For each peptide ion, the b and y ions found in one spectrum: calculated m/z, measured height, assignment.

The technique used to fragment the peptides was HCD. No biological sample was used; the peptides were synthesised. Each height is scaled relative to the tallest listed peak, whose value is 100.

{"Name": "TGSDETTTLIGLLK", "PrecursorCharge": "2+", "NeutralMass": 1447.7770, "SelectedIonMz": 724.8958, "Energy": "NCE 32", "data": [[959.614, 100, "y9"], [430.302, 88, "y4"], [858.566, 83, "y8"], [159.076, 57, "b2"], [757.518, 47, "y7"], [543.386, 46, "y5"], [1088.656, 37, "y10"], [361.135, 34, "b4"], [260.197, 33, "y2"], [1203.683, 31, "y11"], [656.471, 28, "y6"], [246.108, 21, "b3"], [147.113, 20, "y1"], [1290.715, 20, "y12"], [490.178, 15, "b5"], [373.281, 11, "y3"], [1347.737, 7, "y13"], [480.310, 4, "y9(2+)"], [591.226, 4, "b6"], [1076.511, 3, "b11"], [906.405, 2, "b9"], [692.273, 1, "b7"]]}

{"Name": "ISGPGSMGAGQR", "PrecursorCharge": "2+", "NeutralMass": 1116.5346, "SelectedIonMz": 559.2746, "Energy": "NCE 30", "data": [[430.706, 100, "y9(2+)"], [459.217, 75, "y10(2+)"], [488.258, 47, "y5"], [1004.458, 39, "y11"], [917.426, 37, "y10"], [619.298, 35, "y6"], [763.352, 31, "y8"], [706.330, 23, "y7"], [860.404, 21, "y9"], [502.733, 19, "y11(2+)"], [201.123, 11, "b2"], [360.199, 10, "y3"], [175.119, 7, "y1"], [303.178, 2, "y2"], [258.145, 1, "b3"]]}

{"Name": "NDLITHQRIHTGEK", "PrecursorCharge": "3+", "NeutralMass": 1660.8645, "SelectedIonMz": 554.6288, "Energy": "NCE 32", "data": [[603.821, 100, "y10(2+)"], [660.363, 86, "y11(2+)"], [716.905, 64, "y12(2+)"], [230.077, 44, "b2"], [553.297, 32, "y9(2+)"], [774.418, 30, "y13(2+)"], [343.161, 28, "b3"], [434.225, 15, "y4"], [147.113, 12, "y1"], [665.355, 12, "b11(2+)"], [484.767, 10, "y8(2+)"], [333.177, 8, "y3"], [571.283, 7, "y5"], [968.527, 6, "y8"], [758.387, 5, "b13(2+)"], [684.367, 3, "y6"], [822.410, 3, "b7"], [840.469, 3, "y7"], [1206.634, 3, "y10"], [276.155, 2, "y2"], [420.738, 2, "y7(2+)"], [456.245, 2, "b4"], [489.759, 2, "b8(2+)"], [1105.586, 2, "y9"], [614.831, 1, "b10(2+)"], [693.865, 1, "b12(2+)"], [694.352, 1, "b6"]]}

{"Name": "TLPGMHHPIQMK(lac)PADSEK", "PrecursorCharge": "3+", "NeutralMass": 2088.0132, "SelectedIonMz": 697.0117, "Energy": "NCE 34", "data": [[646.304, 100, "y6"], [215.139, 82, "b2"], [147.113, 53, "y1"], [937.948, 49, "y16(2+)"], [1315.656, 41, "y11"], [363.187, 19, "y3"], [977.461, 19, "y8"], [478.214, 14, "y4"], [846.420, 13, "y7"], [1218.604, 11, "y10"], [275.129, 11, "y5(2+)"], [889.422, 9, "y15(2+)"], [1105.519, 9, "y9"], [726.861, 9, "y12(2+)"], [556.787, 8, "b10(2+)"]]}

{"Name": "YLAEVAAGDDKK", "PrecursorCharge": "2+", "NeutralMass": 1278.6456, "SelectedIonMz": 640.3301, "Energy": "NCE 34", "data": [[1003.505, 100, "y10"], [704.357, 64, "y7"], [277.155, 55, "b2"], [803.426, 42, "y8"], [633.320, 31, "y6"], [932.468, 30, "y9"], [348.192, 20, "b3"], [275.208, 20, "y2"], [562.283, 19, "y5"], [390.235, 12, "y3"], [477.234, 12, "b4"], [1116.589, 8, "y11"], [502.256, 8, "y10(2+)"], [147.113, 4, "y1"], [558.798, 4, "y11(2+)"], [505.262, 4, "y4"], [402.217, 3, "y8(2+)"], [576.303, 2, "b5"], [466.738, 2, "y9(2+)"], [647.340, 1, "b6"], [352.682, 1, "y7(2+)"], [890.425, 1, "b9"], [718.377, 1, "b7"], [317.164, 1, "y6(2+)"]]}

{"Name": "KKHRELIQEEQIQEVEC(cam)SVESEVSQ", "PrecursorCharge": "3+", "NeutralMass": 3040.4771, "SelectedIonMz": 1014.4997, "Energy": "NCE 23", "data": [[234.108, 100, "y2"], [147.076, 43, "y1"], [1404.695, 38, "b23(2+)"], [945.016, 32, "b15(2+)"], [766.931, 29, "b12(2+)"], [1355.161, 28, "b22(2+)"], [1009.537, 23, "b16(2+)"], [830.960, 20, "b13(2+)"], [895.481, 20, "b14(2+)"], [710.389, 17, "b11(2+)"], [333.177, 15, "y3"], [1247.124, 15, "b20(2+)"], [1182.602, 12, "b19(2+)"], [646.359, 10, "b10(2+)"], [453.288, 9, "b7(2+)"], [1448.211, 9, "b24(2+)"], [517.317, 8, "b8(2+)"], [581.838, 8, "b9(2+)"], [1290.640, 8, "b21(2+)"], [1089.552, 7, "b17(2+)"], [549.251, 6, "y5"], [678.294, 4, "y6"], [1133.068, 4, "b18(2+)"], [1153.468, 4, "y10"], [462.219, 3, "y4"], [792.484, 3, "b6"], [905.568, 3, "b7"], [257.197, 2, "b2"], [777.362, 2, "y7"], [864.395, 2, "y8"], [1024.425, 2, "y9"], [129.102, 1, "b2(2+)"], [396.746, 1, "b6(2+)"]]}